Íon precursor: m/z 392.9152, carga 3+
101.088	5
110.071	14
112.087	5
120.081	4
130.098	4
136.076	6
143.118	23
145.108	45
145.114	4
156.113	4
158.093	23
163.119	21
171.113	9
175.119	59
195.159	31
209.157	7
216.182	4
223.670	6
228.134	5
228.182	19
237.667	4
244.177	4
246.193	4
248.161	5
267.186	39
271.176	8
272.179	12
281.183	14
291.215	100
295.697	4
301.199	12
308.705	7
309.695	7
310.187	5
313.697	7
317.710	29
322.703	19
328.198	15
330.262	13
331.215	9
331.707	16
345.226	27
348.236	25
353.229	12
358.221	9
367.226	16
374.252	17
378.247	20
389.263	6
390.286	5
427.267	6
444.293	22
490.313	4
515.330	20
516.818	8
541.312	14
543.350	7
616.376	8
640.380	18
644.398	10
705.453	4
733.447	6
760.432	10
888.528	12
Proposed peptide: [iTRAQ4plex]-K[iTRAQ4plex]GSTAVGIR
ID confidence: 0.99
Other contenders: none
Elemental formula: C45[13C]6H93N15[15N]2O14
Monoisotopic mass: 1175.7230 Da
Precursor error: +0.7 ppm
Matched intensity: 41%
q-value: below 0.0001
Order taken from the database: G7-I8
Peak labels:
101.088	5 = unassigned
110.071	14 = unassigned
112.087	5 = imm(R-NH3)
120.081	4 = unassigned
130.098	4 = unassigned
136.076	6 = unassigned
143.118	23 = unassigned
145.108	45 = intact tag
145.114	4 = unassigned
156.113	4 = unassigned
158.093	23 = y1-NH3
163.119	21 = unassigned
171.113	9 = unassigned
175.119	59 = y1
195.159	31 = unassigned
209.157	7 = b1++
216.182	4 = unassigned
223.670	6 = unassigned
228.134	5 = AVG internal
228.182	19 = unassigned
237.667	4 = b2++
244.177	4 = unassigned
246.193	4 = unassigned
248.161	5 = unassigned
267.186	39 = unassigned
271.176	8 = y2-NH3
272.179	12 = b3-H2O++
281.183	14 = b3++
291.215	100 = unassigned
295.697	4 = unassigned
301.199	12 = unassigned
308.705	7 = unassigned
309.695	7 = unassigned
310.187	5 = unassigned
313.697	7 = unassigned
317.710	29 = unassigned
322.703	19 = b4-H2O++
328.198	15 = y3-NH3
330.262	13 = unassigned
331.215	9 = unassigned
331.707	16 = b4++
345.226	27 = y3
348.236	25 = unassigned
353.229	12 = unassigned
358.221	9 = b5-H2O++
367.226	16 = b5++
374.252	17 = unassigned
378.247	20 = unassigned
389.263	6 = unassigned
390.286	5 = unassigned
427.267	6 = y4-NH3
444.293	22 = y4
490.313	4 = unassigned
515.330	20 = y5
516.818	8 = unassigned
541.312	14 = unassigned
543.350	7 = b3-H2O
616.376	8 = y6
640.380	18 = unassigned
644.398	10 = b4-H2O
705.453	4 = a5
733.447	6 = b5
760.432	10 = y8
888.528	12 = unassigned

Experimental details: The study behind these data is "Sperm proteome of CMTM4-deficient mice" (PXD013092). Sample from Mus musculus. Sample details: material: sperm; itraq mix: Cmtm4 knockout and wild type. Digestion was done with trypsin. Instrument: Q Exactive.